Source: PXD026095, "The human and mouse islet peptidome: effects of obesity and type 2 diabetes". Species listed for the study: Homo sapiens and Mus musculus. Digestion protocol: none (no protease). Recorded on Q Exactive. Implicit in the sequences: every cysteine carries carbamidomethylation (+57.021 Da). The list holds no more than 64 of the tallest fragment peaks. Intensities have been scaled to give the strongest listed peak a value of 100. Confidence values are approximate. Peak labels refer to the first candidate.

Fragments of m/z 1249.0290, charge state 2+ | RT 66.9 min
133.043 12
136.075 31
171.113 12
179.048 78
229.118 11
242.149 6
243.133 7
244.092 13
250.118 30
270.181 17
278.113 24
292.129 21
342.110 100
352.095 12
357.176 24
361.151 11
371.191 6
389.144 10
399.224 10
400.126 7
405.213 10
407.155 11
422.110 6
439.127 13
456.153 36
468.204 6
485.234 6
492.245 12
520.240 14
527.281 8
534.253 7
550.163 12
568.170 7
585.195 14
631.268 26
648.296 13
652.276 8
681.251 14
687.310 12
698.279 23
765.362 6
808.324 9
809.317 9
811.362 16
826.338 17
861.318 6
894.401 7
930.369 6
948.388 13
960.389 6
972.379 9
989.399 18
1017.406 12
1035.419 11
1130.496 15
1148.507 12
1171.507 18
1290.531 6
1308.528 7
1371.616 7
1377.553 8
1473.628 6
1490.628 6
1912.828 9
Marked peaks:
* 179.048 = y1+
* 342.110 = y2+
* 456.153 = y3+
* 585.195 = y4+
* 698.279 = y5+
* 826.338 = y6+
* 989.399 = y7+
* 171.113 = b2+
* 270.181 = b3+
* 399.224 = b4+
* 527.281 = b5+
* 687.310 = b6+
* 948.388 = b8+
* 1035.419 = b9+
* 1148.507 = b10+
* 1308.528 = b11+
* 439.127 = y3-NH3+
* 568.170 = y4-NH3+
* 681.251 = y5-NH3+
* 808.324 = y6-H2O+
* 809.317 = y6-NH3+
* 972.379 = y7-NH3+
* 1171.507 = y9-H2O+
* 930.369 = b8-H2O+
* 1017.406 = b9-H2O+
* 1130.496 = b10-H2O+
* 1290.531 = b11-H2O+
* 1377.553 = b12-H2O+
* 1490.628 = b13-H2O+
* 229.118 = VE internal
* 242.149 = QL internal
* 243.133 = LE internal
* 244.092 = EN internal
* 250.118 = NY-CO internal
* 278.113 = NY internal
* 292.129 = YQ internal
* 357.176 = VEQ internal
* 361.151 = SIC internal
* 371.191 = QLE internal
* 389.144 = ENY-H2O internal
* 405.213 = LYQ internal
* 407.155 = ENY internal
* 485.234 = QLEN internal
* 492.245 = SLYQ internal
* 520.240 = LENY internal
* 534.253 = YQLE internal
* 133.043 = immonium C(cam)
* 136.075 = immonium Y
Top hit: GIVEQCCTSICSLYQLENYC
Match confidence: 99%
Chemical formula: C103H161N27O37S4; Matched intensity: 83%; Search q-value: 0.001; Protein match: Insulin (INS, P01308); Neutral mass: 2496.043 Da